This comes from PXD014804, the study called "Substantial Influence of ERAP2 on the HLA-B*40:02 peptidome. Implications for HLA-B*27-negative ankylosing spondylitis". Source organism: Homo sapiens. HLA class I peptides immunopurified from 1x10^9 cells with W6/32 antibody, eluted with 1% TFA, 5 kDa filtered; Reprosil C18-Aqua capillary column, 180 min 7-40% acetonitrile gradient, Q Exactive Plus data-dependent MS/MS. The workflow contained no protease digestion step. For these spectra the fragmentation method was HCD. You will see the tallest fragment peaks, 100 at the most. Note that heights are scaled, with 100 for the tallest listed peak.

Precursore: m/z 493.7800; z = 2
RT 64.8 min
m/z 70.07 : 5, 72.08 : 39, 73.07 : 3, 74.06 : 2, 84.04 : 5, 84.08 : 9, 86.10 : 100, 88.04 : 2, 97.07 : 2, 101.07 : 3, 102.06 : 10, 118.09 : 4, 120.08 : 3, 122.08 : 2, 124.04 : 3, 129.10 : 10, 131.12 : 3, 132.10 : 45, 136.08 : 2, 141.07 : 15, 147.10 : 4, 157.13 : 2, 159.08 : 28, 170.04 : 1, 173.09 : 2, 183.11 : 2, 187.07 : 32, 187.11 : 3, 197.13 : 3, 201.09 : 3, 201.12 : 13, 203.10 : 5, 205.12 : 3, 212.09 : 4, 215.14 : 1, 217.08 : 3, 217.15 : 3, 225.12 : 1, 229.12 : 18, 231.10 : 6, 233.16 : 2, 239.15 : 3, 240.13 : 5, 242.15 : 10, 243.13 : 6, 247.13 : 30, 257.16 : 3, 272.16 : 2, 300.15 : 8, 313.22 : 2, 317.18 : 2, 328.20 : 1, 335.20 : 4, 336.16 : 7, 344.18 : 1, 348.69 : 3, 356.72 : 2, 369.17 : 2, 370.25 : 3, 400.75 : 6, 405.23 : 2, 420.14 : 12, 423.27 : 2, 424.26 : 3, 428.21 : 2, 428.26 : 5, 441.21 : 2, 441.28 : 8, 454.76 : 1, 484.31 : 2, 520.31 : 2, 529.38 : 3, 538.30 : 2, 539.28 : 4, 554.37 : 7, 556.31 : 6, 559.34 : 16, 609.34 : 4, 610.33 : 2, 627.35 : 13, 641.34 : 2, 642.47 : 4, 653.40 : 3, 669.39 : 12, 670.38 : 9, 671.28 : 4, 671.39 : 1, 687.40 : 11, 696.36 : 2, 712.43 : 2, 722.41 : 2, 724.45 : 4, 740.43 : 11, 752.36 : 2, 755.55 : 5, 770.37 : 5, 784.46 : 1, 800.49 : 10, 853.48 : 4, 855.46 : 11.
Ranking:
1. GELQKAIDL (0.99)
Formula: C43H75N11O15; Mass error: +1.0 ppm; Backbone bonds with an ion: 7 of 8; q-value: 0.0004; Stretches of unproven order: G1-E2
Peak identities:
132.10 y1
247.13 y2
559.34 y5
687.40 y6
800.49 y7
400.75 y7²⁺
187.07 b2
300.15 b3
556.31 b5
627.35 b6
740.43 b7
855.46 b8
229.12 y2-H2O
669.39 y6-H2O
670.38 y6-NH3
335.20 y6-H2O²⁺
538.30 b5-H2O
539.28 b5-NH3
609.34 b6-H2O
722.41 b7-H2O
159.08 a2
272.16 a3
712.43 a7
215.14 int EL-CO
225.12 int EL-H2O
242.15 int LQ
243.13 int EL
257.16 int QK
313.22 int KAI
328.20 int QKA
370.25 int LQK
441.28 int LQKA
84.04 imm. E-H2O
84.08 imm. K-NH3
86.10 imm. L/I
88.04 imm. D
101.07 imm. Q
102.06 imm. E